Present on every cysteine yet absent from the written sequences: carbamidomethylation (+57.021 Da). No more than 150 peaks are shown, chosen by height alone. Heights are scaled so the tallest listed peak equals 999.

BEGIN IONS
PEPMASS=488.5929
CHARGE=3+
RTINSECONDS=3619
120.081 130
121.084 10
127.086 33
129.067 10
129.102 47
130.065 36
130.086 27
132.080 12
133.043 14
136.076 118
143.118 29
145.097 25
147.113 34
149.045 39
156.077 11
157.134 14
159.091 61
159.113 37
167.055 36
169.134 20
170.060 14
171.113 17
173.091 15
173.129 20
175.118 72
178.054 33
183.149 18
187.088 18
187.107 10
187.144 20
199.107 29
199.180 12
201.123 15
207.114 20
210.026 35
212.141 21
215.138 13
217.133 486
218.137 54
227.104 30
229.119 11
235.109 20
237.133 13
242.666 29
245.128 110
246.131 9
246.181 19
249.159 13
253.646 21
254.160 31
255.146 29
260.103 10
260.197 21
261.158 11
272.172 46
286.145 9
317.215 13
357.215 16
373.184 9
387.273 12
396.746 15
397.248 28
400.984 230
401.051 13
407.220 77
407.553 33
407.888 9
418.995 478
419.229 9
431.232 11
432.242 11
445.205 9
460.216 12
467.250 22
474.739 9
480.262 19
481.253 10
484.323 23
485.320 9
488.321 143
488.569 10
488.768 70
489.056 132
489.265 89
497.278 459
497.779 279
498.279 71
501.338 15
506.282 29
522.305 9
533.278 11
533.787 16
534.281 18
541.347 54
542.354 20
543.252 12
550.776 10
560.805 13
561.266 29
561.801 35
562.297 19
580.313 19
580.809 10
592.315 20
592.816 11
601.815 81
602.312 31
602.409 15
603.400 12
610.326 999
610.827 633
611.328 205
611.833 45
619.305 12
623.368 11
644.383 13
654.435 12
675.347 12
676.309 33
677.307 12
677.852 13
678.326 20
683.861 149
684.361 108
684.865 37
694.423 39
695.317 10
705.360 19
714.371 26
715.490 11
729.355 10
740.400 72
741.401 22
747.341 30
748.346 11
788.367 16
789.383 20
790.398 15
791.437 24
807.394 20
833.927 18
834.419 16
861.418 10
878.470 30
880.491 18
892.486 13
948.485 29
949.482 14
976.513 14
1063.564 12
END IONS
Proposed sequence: PFPEPRPHPHPR
ID confidence: 99%
Mods: none | Chemical formula: C68H98N22O15 | Backbone bonds with an ion: 8 of 11 | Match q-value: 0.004 | Protein match: Cystatin fetuin-A-type domain-containing protein (ahsg1, A0A8P4FWC9) | Residues: 378-389 | Measured neutral mass: 1462.757 Da | Peptide ends: one end was not made by the enzyme | Order not shown by the fragments: P5-R6, P7-H8, P9-H10
Peak identities:
175.118: y1+
272.172: y2+
506.282: y4+
253.646: y4++
740.400: y6+
497.278: y8++
561.801: y9++
610.326: y10++
407.220: y10+++
683.861: y11++
245.128: b2+
254.160: y2-H2O+
255.146: y2-NH3+
601.815: y10-NH3++
675.347: y11-NH3++
217.133: a2+
199.107: internal PE-CO
227.104: internal PE
714.371: internal PEPRPH
120.081: imm F
121.084: imm F M+1
218.137: a2+ M+1
246.131: b2+ M+1
407.553: y10+++ M+1
407.888: y10+++ M+2
497.779: y8++ M+1
498.279: y8++ M+2
602.312: y10-NH3++ M+1
610.827: y10++ M+1
611.328: y10++ M+2
611.833: y10++ M+3
684.361: y11++ M+1
684.865: y11++ M+2
741.401: y6+ M+1

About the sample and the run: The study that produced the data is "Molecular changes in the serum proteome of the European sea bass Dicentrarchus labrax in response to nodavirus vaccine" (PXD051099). Organism: Dicentrarchus labrax. Recorded for this sample: material: blood serum. Enzymatic digestion was performed using trypsin. Instrument of acquisition: Orbitrap Exploris 480.